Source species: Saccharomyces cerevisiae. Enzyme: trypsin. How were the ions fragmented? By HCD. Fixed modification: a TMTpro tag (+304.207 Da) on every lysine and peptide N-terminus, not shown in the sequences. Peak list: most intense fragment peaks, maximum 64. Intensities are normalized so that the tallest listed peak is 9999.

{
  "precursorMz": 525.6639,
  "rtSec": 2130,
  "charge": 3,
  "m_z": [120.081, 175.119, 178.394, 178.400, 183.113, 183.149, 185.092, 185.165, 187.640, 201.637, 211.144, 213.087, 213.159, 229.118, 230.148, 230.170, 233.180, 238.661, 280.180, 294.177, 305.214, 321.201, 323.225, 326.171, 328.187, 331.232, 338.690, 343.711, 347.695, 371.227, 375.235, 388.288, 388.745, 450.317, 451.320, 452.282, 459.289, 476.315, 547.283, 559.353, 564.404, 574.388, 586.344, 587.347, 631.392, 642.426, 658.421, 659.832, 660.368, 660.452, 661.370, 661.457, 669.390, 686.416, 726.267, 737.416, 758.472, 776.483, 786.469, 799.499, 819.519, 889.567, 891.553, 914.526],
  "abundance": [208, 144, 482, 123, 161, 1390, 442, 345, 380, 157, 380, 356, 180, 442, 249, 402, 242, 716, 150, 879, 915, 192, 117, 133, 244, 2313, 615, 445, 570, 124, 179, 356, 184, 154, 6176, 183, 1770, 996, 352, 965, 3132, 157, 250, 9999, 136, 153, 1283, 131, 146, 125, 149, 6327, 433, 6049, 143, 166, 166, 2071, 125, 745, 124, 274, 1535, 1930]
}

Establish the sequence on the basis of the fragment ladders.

The precursor at m/z 525.6639 with charge 3+ has a neutral mass of 1573.970 Da.

y ions, from the C-terminus, starting at water plus a proton (19.018):
y1 451.320: +432.302 = K(+304.21)
y2 564.404: +113.084 = L/I
y3 661.457: +97.053 = P
y4 776.483: +115.026 = D
y5 889.567: +113.084 = L/I
Delta (MH+ - last y): 685.41 = a stretch that the mass alone does not identify

The b ions, taken from the N-terminus, build up from a proton (1.007):
b2 459.289: +458.282 = maybe G + P, after taking off the terminal +304.21; order not shown
b3 587.347: +128.058 = Q
b4 686.416: +99.069 = V
b5 799.499: +113.083 = L/I
b6 914.526: +115.027 = D
Delta mass, final b ion to full peptide (MH+ minus water): 642.44 = a stretch that the mass alone does not identify

What the steps support is (458.282 Da)QVLDPLK; they leave the rest open. Mass does not tell L from I, so L stands for either.

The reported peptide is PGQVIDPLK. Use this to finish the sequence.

(tmtpro)-PG accounts for the 458.282 gap (calc. 458.281).
Whole peptide: calculated 1573.969 Da, measured 1573.970.

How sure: secure, 99%
Assignments: y1 at 451.320, y2 at 564.404, y3 at 661.457, y3++ at 331.232, y4 at 776.483, y4++ at 388.745, y5 at 889.567, b2 at 459.289, b3 at 587.347, b4 at 686.416, b5 at 799.499, b6 at 914.526, y4-H2O at 758.472, b4-NH3 at 669.390, a3 at 559.353, a4 at 658.421, PL-CO internal at 183.149, DP-CO internal at 185.092, VI-CO internal at 185.165, PL internal at 211.144, DP internal at 213.087, VI internal at 213.159, ID internal at 229.118, IDP internal at 326.171, VID internal at 328.187, intact tag at 305.214